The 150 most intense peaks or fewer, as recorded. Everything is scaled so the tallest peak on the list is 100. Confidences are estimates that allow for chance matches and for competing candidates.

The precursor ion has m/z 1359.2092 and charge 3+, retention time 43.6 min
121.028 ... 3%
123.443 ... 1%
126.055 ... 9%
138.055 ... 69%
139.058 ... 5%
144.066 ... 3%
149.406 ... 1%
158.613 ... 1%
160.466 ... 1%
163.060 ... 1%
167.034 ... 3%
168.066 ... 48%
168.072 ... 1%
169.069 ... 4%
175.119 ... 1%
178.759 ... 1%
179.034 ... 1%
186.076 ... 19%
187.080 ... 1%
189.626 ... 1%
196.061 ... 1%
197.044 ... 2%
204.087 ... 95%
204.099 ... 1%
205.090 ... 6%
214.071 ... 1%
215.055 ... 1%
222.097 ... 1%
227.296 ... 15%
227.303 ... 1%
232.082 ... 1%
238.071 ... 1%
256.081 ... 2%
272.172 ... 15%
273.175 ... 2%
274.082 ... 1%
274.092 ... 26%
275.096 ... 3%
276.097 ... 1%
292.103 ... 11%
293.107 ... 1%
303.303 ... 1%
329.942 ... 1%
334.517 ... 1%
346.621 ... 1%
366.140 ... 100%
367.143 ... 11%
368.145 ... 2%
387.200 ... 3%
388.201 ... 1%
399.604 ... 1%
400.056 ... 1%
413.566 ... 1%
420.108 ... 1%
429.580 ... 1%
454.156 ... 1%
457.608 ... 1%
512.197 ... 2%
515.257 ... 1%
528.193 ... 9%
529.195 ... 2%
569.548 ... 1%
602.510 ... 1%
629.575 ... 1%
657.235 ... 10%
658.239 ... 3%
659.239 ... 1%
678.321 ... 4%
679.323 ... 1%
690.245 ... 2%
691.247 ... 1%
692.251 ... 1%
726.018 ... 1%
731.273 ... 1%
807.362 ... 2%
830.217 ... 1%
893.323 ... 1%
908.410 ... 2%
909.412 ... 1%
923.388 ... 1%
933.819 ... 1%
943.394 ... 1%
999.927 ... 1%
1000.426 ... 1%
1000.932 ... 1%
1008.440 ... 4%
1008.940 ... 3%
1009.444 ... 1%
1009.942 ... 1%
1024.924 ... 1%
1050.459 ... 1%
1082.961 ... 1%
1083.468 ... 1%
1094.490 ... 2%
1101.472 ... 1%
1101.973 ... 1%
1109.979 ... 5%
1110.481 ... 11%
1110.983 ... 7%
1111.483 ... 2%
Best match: VAYSNDSANWTEYQDPR plus an N-glycan of composition HexNAc4Hex5Fuc1NeuAc1 (+2059.735 Da), site not determined
Match confidence: 90%
Identified fragments:
oxonium HexNAc fragment 138.06
oxonium HexNAc fragment M+1 139.06
oxonium HexNAc fragment 144.07
oxonium HexNAc-2H2O 168.07
oxonium HexNAc-2H2O M+1 169.07
oxonium HexNAc-H2O 186.08
oxonium HexNAc-H2O M+1 187.08
oxonium HexNAc 204.09
oxonium HexNAc M+1 205.09
y2 272.17
y2 M+1 273.18
oxonium NeuAc-H2O 274.09
oxonium NeuAc-H2O M+1 275.10
oxonium NeuAc-H2O M+2 276.10
oxonium NeuAc 292.10
oxonium NeuAc M+1 293.11
oxonium HexHexNAc 366.14
oxonium HexHexNAc M+1 367.14
oxonium HexHexNAc M+2 368.15
y3 387.20
y3 M+1 388.20
oxonium HexHexNAcFuc 512.20
y4 515.26
oxonium Hex2HexNAc 528.19
oxonium Hex2HexNAc M+1 529.20
oxonium HexHexNAcNeuAc 657.24
oxonium HexHexNAcNeuAc M+1 658.24
oxonium HexHexNAcNeuAc M+2 659.24
y5 678.32
y5 M+1 679.32
y6 807.36
y7 908.41
y7 M+1 909.41
Y0^2+ 1008.44
Y0^2+ M+1 1008.94
Y0^2+ M+2 1009.44
Y0^2+ M+3 1009.94
y8 1094.49
Y1^2+ 1109.98
Y1^2+ M+1 1110.48
Y1^2+ M+2 1110.98
Y1^2+ M+3 1111.48

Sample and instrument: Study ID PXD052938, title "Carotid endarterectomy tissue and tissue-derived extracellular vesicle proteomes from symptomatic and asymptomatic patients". The sample was taken from Homo sapiens. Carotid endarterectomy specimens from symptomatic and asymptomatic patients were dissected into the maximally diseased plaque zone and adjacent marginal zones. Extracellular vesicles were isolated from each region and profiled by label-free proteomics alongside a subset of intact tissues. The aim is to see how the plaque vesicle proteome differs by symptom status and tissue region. The proteins had been digested by trypsin. Fragmentation by HCD; spectra measured on Orbitrap Exploris 480.